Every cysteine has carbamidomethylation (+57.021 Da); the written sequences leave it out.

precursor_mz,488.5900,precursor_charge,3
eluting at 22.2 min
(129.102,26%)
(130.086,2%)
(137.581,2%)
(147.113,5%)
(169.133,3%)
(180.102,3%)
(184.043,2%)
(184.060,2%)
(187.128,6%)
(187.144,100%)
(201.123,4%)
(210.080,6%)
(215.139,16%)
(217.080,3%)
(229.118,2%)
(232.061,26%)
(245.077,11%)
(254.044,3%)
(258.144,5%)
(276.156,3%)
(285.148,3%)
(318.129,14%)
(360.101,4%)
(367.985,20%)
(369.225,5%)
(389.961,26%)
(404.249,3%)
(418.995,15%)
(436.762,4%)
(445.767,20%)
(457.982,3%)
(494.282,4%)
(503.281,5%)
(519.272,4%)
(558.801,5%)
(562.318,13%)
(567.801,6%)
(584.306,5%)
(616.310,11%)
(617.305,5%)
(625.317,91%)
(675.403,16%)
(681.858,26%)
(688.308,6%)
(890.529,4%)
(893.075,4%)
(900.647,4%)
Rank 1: TLDEDSKLSAKEK, probability 99%
Mods: none; Explained intensity: 70%; Cleavages seen: 10 of 12; From protein: DEP domain-containing protein 7 (DEPDC7, Q96QD5); Residues: 478-490; Observed mass: 1462.748 Da; Order not shown by the fragments: S6-K7, S9-A10
Labelled peaks:
(129.102,26%) = y1-H2O
(130.086,2%) = y1-NH3
(137.581,2%) = unassigned
(147.113,5%) = y1
(169.133,3%) = unassigned
(180.102,3%) = unassigned
(184.043,2%) = unassigned
(184.060,2%) = unassigned
(187.128,6%) = unassigned
(187.144,100%) = a2
(201.123,4%) = int(LS)
(210.080,6%) = unassigned
(215.139,16%) = b2
(217.080,3%) = int(DE-CO)
(229.118,2%) = int(LD)
(232.061,26%) = unassigned
(245.077,11%) = int(DE)
(254.044,3%) = unassigned
(258.144,5%) = y2-H2O
(276.156,3%) = y2
(285.148,3%) = unassigned
(318.129,14%) = unassigned
(360.101,4%) = int(DED)
(367.985,20%) = unassigned
(369.225,5%) = unassigned
(389.961,26%) = unassigned
(404.249,3%) = y3
(418.995,15%) = unassigned
(436.762,4%) = y8-H2O++
(445.767,20%) = y8++
(457.982,3%) = unassigned
(494.282,4%) = y9-H2O++
(503.281,5%) = y9++
(519.272,4%) = unassigned
(558.801,5%) = y10-H2O++
(562.318,13%) = y5
(567.801,6%) = y10++
(584.306,5%) = unassigned
(616.310,11%) = y11-H2O++
(617.305,5%) = unassigned
(625.317,91%) = y11++
(675.403,16%) = y6
(681.858,26%) = y12++
(688.308,6%) = unassigned
(890.529,4%) = y8
(893.075,4%) = unassigned
(900.647,4%) = unassigned

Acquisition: Sample source (organism): Homo sapiens. Cleaved with trypsin. Peptide fragmentation: HCD.